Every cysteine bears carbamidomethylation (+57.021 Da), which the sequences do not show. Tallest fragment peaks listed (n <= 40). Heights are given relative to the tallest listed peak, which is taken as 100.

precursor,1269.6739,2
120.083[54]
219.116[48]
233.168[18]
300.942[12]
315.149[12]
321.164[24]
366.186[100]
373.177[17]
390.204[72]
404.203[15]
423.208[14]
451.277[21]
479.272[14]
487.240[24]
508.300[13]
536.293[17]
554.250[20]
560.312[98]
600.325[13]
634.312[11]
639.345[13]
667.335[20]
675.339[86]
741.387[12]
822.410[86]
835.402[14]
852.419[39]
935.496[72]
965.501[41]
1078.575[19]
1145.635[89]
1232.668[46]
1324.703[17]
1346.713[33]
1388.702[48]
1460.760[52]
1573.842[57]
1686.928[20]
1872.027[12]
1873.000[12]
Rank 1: FAFIGMGQILNNSPILFDGINEK (confidence 99%)
Formula: C117H180N28O33S | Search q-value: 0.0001 | Precursor neutral mass: 2537.333 Da
Peak labels: 120.083 (imm. F), 219.116 (b2), 366.186 (b3), 373.177 (y3-17), 390.204 (y3), 451.277 (a4), 479.272 (b4), 508.300 (a5), 536.293 (b5), 560.312 (y5), 639.345 (a6), 667.335 (b6), 675.339 (y6), 822.410 (y7), 852.419 (b8), 935.496 (y8), 965.501 (b9), 1145.635 (y10), 1232.668 (y11), 1346.713 (y12), 1460.760 (y13), 1573.842 (y14), 1686.928 (y15), 1872.027 (y17)

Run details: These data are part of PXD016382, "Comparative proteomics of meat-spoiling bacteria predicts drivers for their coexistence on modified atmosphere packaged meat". Sample conditions: material: bacterial cells; medium: meat simulation medium; time: exponential growth phase. Digestion was done with trypsin. Instrument: Q Exactive HF-X (fragmentation by HCD).